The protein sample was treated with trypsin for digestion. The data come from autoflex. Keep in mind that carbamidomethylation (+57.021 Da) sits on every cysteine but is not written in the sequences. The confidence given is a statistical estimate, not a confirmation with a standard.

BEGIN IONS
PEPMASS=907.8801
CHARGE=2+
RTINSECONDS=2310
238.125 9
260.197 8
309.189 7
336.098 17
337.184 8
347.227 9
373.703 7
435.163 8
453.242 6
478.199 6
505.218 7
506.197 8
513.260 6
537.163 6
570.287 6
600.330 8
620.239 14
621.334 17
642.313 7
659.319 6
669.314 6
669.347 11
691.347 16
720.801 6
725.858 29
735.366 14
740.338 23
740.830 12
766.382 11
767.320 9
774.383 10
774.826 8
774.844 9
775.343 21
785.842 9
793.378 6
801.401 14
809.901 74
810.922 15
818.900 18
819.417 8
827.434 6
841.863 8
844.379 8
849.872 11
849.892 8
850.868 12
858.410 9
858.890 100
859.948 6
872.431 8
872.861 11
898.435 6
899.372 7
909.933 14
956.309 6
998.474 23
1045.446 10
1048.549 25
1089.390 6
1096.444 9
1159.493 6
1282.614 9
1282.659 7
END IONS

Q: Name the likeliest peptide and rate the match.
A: APS[Phospho]VANVGS[Phospho]HCDLSLK, probability 99%

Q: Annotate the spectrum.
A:
| m/z | ion |
|---|---|
| 260.197 | y2 +LK |
| 347.227 | y3 +S |
| 735.366 | y6 +CDL |
| 872.431 | y7 +H |
| 1096.444 | y9 +GS[Phospho] |
| 740.338 | y13 2+ |
| 336.098 | b3 +APS[Phospho] |
| 435.163 | b4 +V |
| 506.197 | b5 +A |
| 620.239 | b6 +N |
| 998.474 | y9-H3PO4 |
| 1282.614 | y12-H3PO4 |
| 691.347 | y13-H3PO4 2+ |
| 774.844 | y14-H3PO4 2+ |
| 337.184 | b4-H3PO4 |
| 621.334 | b7-H3PO4 |
| 785.842 | b15-H3PO4 2+ |
| 858.890 | precursor-H3PO4 2+ |
| 899.372 | precursor-NH3 2+ |